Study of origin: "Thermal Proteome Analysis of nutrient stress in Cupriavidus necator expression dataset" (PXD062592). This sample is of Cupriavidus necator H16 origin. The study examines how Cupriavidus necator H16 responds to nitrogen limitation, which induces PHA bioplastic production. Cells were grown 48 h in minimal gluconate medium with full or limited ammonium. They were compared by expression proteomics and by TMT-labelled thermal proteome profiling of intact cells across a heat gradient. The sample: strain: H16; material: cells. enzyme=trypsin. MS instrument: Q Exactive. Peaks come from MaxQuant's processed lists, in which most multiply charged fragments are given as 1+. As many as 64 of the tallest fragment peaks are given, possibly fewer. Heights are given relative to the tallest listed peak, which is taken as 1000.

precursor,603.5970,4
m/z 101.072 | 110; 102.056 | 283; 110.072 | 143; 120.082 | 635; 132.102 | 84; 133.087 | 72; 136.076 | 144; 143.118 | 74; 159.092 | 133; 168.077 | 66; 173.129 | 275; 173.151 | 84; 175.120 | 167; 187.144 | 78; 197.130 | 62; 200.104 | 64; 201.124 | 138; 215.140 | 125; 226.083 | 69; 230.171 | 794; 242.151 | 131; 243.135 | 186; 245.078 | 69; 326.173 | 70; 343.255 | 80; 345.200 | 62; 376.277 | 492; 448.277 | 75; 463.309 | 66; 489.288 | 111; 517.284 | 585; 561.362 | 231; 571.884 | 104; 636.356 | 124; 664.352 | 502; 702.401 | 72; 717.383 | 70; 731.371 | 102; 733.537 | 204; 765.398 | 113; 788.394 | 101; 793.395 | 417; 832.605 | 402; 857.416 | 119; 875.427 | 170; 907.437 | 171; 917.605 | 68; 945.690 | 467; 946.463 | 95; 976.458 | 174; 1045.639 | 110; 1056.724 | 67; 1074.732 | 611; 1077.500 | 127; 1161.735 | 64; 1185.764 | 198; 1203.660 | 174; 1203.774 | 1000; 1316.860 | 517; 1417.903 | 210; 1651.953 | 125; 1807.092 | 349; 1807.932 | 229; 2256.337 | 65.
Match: [+229.1629]-GTEFENSTLEEIVK[+229.1629]K[+229.1629]
Confidence: near certain
Modifications: a TMT 6/10/11-plex tag on the N-terminus, a TMT 6/10/11-plex tag on K14 and a TMT 6/10/11-plex tag on K15
Formula: C99[13C]12H182N21[15N]3O34
Theoretical neutral mass: 2410.3564 Da
Explained intensity: 66%
Bonds covered: 12 of 14
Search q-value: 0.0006
Protein: Superoxide dismutase (sodA, Q0KE13)
Location: 45-59
Order taken from the database: G1-E3
Ions assigned: 376.277 y1, 733.537 y2, 832.605 y3, 945.690 y4, 1074.732 y5, 1203.774 y6, 1316.860 y7, 1417.903 y8, 517.284 b3, 664.352 b4, 793.395 b5, 907.437 b6, 1056.724 y5-H2O, 1185.764 y6-H2O, 976.458 b7-H2O, 1077.500 b8-H2O, 489.288 a3, 636.356 a4, 765.398 a5, 187.144 TL-CO internal, 197.130 TL-H2O internal, 215.140 TL internal, 243.135 LE internal, 102.056 immonium E, 120.082 immonium F, 230.171 whole tag